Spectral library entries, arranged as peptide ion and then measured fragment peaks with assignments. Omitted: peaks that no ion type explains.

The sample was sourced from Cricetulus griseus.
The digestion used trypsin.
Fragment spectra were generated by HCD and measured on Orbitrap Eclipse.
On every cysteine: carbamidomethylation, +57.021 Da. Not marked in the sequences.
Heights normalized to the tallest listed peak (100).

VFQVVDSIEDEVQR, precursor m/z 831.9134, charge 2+
{175.118, 17.7}[y1+] {200.140, 17.3}[internal QV-CO] {219.149, 28.2}[a2+] {228.134, 20.0}[internal QV] {247.144, 29.2}[b2+]
{276.134, 22.0}[internal FQ] {375.203, 90.4}[b3+] {474.270, 39.7}[b4+] {531.292, 14.5}[y4+] {646.314, 28.0}[y5+]
{699.841, 13.1}[y12-H2O++] {775.359, 29.0}[y6+] {888.437, 15.2}[y7+] {975.475, 45.9}[y8+] {1090.503, 100.0}[y9+]
{1189.564, 89.0}[y10+] {1288.624, 35.6}[y11+]
Posterior probability: 0.99